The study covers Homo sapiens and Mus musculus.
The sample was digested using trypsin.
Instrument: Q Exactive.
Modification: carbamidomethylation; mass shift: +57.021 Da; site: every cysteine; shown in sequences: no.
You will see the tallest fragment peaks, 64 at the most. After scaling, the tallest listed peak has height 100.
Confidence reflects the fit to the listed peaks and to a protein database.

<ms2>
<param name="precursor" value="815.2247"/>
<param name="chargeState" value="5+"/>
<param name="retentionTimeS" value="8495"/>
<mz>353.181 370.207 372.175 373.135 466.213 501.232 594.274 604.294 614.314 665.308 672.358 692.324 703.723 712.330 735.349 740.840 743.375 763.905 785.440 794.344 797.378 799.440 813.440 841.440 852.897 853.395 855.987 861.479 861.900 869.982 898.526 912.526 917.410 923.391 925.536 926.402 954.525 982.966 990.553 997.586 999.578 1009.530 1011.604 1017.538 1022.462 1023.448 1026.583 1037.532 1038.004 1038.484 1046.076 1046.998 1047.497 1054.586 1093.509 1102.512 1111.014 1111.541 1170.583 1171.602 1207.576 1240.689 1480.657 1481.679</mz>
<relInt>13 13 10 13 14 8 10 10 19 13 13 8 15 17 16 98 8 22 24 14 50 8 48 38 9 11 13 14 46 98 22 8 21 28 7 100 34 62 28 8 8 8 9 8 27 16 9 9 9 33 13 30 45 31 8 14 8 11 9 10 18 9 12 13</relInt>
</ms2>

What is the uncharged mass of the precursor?
The m/z less the proton mass (1.00728), all multiplied by 5, is 4071.087 Da.

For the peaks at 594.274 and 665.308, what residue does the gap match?
Observed difference: 71.034. Matching residue: alanine (A). Residue mass: 71.037.

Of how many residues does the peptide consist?
Length: 36 residues.

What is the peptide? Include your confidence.
  NEEKIQVLTDKIDVLLQQIEELGSEGKVEEAQGMMK (99%)

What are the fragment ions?
m/z 370.207: int LQQ
m/z 372.175: int IEE
m/z 373.135: b3+
m/z 466.213: y4+
m/z 501.232: b4+
m/z 594.274: y5+
m/z 604.294: y11++
m/z 614.314: b5+
m/z 665.308: y6+
m/z 712.330: y13++
m/z 740.840: y14++
m/z 763.905: b13++
m/z 794.344: y7+
m/z 797.378: y15++
m/z 813.440: b14++
m/z 841.440: b7+
m/z 852.897: y16-H2O++
m/z 853.395: y16-NH3++
m/z 861.479: b15-NH3++
m/z 861.900: y16++
m/z 869.982: b15++
m/z 917.410: y17-H2O++
m/z 923.391: y8+
m/z 954.525: b8+
m/z 982.966: y18++
m/z 990.553: b17++
m/z 1017.538: b27+++
m/z 1022.462: y9+
m/z 1038.004: y19-H2O++
m/z 1038.484: y19-NH3++
m/z 1046.076: b18-NH3++
m/z 1046.998: y19++
m/z 1047.497: y19++ isotope
m/z 1054.586: b18++
m/z 1102.512: y20-NH3++
m/z 1111.014: y20++
m/z 1170.583: b10+
m/z 1207.576: y11+
m/z 1480.657: y14+